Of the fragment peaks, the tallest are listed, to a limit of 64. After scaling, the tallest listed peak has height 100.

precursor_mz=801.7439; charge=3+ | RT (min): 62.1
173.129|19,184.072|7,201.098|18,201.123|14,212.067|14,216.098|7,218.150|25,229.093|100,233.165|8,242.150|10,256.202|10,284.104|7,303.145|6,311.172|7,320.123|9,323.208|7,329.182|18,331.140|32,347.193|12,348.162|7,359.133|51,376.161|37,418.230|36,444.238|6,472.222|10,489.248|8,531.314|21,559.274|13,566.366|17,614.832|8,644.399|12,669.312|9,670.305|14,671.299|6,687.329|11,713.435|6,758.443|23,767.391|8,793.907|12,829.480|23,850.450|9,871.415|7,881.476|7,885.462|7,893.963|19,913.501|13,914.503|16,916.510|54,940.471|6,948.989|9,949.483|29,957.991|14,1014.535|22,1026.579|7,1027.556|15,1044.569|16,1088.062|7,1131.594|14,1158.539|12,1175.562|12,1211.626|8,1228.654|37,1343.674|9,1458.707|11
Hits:
1. [Carbamidomethyl]-NGFIQSLKDDPSQSANLLAEAK (70%)
Assignments:
  218.150 y2
  347.193 y3
  418.230 y4
  531.314 y5
  644.399 y6
  758.443 y7
  829.480 y8
  916.510 y9
  1044.569 y10
  1131.594 y11
  1228.654 y12
  614.832 y12(2+)
  1343.674 y13
  1458.707 y14
  793.907 y15(2+)
  850.450 y16(2+)
  893.963 y17(2+)
  957.991 y18(2+)
  1014.535 y19(2+)
  1088.062 y20(2+)
  229.093 b2
  376.161 b3
  489.248 b4
  1175.562 b10
  201.123 y2-17
  329.182 y3-18
  1211.626 y12-17
  948.989 y18-18(2+)
  949.483 y18-17(2+)
  212.067 b2-17
  359.133 b3-17
  472.222 b4-17
  1158.539 b10-17
  871.415 b16-18(2+)
  201.098 a2
  216.098 internal QS
  242.150 internal IQ

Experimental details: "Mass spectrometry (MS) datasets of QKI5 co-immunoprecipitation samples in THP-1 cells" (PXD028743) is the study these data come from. Species sampled: Homo sapiens. The sample: strain: THP-1; material: nuclear lysate; treatment: IgG control immunoprecipitation. Proteolysis: trypsin. These are HCD spectra acquired on Q Exactive.